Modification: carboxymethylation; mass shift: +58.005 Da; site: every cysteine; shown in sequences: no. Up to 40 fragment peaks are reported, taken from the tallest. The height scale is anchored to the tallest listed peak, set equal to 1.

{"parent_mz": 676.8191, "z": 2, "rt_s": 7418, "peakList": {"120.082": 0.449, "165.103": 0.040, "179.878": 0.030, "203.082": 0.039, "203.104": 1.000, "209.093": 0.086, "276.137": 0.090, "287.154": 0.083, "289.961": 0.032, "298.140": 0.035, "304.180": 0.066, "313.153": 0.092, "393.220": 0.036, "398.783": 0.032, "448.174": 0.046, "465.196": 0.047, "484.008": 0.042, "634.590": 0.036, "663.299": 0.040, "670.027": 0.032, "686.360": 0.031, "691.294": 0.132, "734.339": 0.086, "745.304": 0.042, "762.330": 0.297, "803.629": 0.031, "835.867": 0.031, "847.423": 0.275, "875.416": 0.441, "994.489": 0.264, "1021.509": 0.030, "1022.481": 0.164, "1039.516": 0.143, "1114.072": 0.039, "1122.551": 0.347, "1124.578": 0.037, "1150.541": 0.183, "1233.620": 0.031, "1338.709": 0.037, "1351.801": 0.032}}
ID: FRCPEAIFQPS, about even; or FRCPEALFQPS, about even
I/L variants: identical fragment masses.
Annotation, assuming the first: imm F at 120.082, y2 at 203.104, int. FQ at 276.137, b2-NH3 at 287.154, int. PEA at 298.140, b2 at 304.180, y3-H2O at 313.153, b3 at 465.196, a5 at 663.299, int. PEAIFQ at 686.360, b5 at 691.294, a6 at 734.339, b6-NH3 at 745.304, b6 at 762.330, a7 at 847.423, b7 at 875.416, a8 at 994.489, b8 at 1022.481, a9 at 1122.551, b9 at 1150.541

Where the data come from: The analysed material came from Homo sapiens. Sample details: material: immortalized podocytes, streptavidin pulldown; treatment: BioID bait Cdc42; genotype: nucleotide-free mutant. Protease used: trypsin. The mass spectrometer used for acquisition was Orbitrap Fusion.